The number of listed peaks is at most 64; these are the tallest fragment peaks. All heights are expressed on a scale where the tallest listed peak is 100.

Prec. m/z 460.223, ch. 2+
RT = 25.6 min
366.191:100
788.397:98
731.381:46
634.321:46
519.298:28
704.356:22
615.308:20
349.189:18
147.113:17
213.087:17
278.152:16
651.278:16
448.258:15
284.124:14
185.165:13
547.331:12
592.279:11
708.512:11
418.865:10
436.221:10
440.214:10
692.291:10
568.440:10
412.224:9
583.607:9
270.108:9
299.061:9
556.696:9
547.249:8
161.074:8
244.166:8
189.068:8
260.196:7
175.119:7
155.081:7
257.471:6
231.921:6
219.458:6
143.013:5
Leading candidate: MGPDAVAMK
Probability correct: 0.99
Theoretical neutral mass: 918.4303 Da | Backbone bonds with an ion: 8 of 8 | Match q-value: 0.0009 | Neutral mass: 918.431 Da | Order not shown by the fragments: none
Peak assignments:
| m/z | ion |
|---|---|
| 147.113 | y1 |
| 278.152 | y2 |
| 349.189 | y3 |
| 448.258 | y4 |
| 519.298 | y5 |
| 634.321 | y6 |
| 731.381 | y7 |
| 366.191 | y7++ |
| 788.397 | y8 |
| 189.068 | b2 |
| 161.074 | a2 |
| 155.081 | GP internal |
| 213.087 | PD internal |
| 270.108 | GPD internal |
| 284.124 | PDA internal |

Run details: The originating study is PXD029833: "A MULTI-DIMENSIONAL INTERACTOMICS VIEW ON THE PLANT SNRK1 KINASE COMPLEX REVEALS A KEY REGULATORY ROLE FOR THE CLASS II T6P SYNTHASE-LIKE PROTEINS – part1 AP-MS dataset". Material from Arabidopsis thaliana was analysed. Protease used: trypsin.